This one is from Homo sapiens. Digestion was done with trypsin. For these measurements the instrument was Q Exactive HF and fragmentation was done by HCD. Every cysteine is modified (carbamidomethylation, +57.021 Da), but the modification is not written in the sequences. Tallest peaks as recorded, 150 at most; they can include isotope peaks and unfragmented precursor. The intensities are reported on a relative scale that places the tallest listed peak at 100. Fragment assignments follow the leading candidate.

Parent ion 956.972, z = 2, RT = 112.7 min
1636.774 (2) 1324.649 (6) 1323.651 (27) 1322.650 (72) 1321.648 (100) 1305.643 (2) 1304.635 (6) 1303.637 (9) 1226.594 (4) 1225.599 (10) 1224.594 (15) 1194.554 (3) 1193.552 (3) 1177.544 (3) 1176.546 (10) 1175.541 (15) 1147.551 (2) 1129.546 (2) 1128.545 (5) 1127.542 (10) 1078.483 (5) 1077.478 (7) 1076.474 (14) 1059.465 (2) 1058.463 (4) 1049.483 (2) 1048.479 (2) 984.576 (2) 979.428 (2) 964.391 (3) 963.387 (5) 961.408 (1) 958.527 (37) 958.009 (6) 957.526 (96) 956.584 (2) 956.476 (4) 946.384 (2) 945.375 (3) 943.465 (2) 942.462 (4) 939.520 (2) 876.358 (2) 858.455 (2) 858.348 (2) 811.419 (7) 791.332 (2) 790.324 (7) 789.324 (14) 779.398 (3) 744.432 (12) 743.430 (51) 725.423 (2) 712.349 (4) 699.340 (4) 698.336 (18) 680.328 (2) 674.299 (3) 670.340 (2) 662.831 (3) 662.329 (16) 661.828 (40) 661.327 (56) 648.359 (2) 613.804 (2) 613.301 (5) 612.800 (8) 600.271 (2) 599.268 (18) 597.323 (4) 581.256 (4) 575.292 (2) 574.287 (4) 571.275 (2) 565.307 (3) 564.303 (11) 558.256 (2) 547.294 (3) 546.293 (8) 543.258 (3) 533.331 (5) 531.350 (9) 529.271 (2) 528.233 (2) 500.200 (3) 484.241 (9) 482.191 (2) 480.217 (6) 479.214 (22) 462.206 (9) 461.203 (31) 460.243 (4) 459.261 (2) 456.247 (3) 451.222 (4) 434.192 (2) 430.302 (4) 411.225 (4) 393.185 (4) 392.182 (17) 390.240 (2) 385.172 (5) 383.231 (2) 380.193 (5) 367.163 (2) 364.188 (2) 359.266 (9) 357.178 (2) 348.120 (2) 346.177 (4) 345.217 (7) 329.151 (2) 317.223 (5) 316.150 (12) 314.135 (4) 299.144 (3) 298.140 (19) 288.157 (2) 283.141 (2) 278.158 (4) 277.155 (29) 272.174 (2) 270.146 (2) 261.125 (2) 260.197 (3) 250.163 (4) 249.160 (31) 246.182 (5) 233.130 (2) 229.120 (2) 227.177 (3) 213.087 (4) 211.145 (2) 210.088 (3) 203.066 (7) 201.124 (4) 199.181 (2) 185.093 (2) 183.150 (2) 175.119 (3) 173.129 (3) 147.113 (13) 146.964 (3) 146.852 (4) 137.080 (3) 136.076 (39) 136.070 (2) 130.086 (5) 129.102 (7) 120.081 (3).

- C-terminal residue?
  Lysine, i.e. K.

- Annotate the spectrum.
  * 147.113 = y_1
* 246.182 = y_2
* 359.266 = y_3
* 533.331 = y_5
* 648.359 = y_6
* 779.398 = y_7
* 942.462 = y_8
* 1127.542 = y_10
* 1224.594 = y_11
* 612.800 = y_11^2+
* 1321.648 = y_12
* 661.327 = y_12^2+
* 277.155 = b_2
* 392.182 = b_3
* 479.214 = b_4
* 129.102 = y_1-H2O
* 130.086 = y_1-NH3
* 1303.637 = y_12-H2O
* 461.203 = b_4-H2O
* 574.287 = b_5-H2O
* 249.160 = a_2
* 364.188 = a_3
* 451.222 = a_4
* 173.129 = internal SI-CO
* 183.150 = internal IP-CO
* 201.124 = internal SI
* 203.066 = internal DS
* 211.145 = internal IP
* 229.120 = internal LD
* 270.146 = internal SSL-H2O
* 283.141 = internal PGQ
* 288.157 = internal SSL
* 298.140 = internal LDS-H2O
* 316.150 = internal LDS
* 380.193 = internal PPGQ
* 543.258 = internal PPGQY
* 674.299 = internal PPGQYM
* 136.076 = imm. Y
* 137.080 = imm. Y iso1
* 250.163 = a_2 iso1
* 278.158 = b_2 iso1
* 299.144 = internal LDS-H2O iso1
* 393.185 = b_3 iso1
* 462.206 = b_4-H2O iso1
* 480.217 = b_4 iso1
* 575.292 = b_5-H2O iso1
* 613.301 = y_11^2+ iso1
* 613.804 = y_11^2+ iso2
* 661.828 = y_12^2+ iso1
* 662.329 = y_12^2+ iso2
* 662.831 = y_12^2+ iso3
* 943.465 = y_8 iso1
* 1128.545 = y_10 iso1
* 1129.546 = y_10 iso2
* 1225.599 = y_11 iso1
* 1226.594 = y_11 iso2
* 1304.635 = y_12-H2O iso1
* 1305.643 = y_12-H2O iso2
* 1322.650 = y_12 iso1
* 1323.651 = y_12 iso2
* 1324.649 = y_12 iso3

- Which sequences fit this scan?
  1. YLDSIPPGQYMDSSLVK - 99%

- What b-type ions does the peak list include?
  b2, b3 and b4.